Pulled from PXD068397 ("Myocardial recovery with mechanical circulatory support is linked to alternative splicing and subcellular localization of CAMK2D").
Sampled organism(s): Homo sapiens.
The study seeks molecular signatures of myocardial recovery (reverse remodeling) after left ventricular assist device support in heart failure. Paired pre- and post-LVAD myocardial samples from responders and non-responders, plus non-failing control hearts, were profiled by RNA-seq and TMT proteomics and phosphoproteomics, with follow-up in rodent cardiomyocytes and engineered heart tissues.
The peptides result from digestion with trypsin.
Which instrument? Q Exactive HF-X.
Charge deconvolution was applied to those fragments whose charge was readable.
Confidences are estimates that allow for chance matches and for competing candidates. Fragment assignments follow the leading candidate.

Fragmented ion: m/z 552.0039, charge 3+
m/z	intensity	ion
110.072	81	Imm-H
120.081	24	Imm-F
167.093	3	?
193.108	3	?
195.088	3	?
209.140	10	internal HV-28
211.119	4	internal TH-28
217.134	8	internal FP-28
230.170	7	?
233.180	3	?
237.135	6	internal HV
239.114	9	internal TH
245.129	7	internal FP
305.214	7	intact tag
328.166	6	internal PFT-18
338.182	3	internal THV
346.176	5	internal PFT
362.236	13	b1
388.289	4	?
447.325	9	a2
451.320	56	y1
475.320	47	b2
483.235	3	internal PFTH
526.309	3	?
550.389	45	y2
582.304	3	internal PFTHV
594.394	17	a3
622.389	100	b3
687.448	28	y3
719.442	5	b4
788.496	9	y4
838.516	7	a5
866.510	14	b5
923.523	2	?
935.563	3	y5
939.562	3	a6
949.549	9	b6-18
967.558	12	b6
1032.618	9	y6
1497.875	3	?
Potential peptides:
  [+304.2071]-GLFPFTHVK[+304.2071] (near certain, 99%)
Mods: a TMTpro tag on the N-terminus and a TMTpro tag on K9
Molecular formula: C68[13C]14H126N14[15N]4O17
Monoisotopic mass: 1652.9899 Da
Precursor error: -0.0 ppm
Matched intensity: 95%
Bonds covered: 8 of 8
From protein: Crk-like protein (CRKL, P46109)
Observed mass: 1652.990 Da
Residues the ladder does not order: none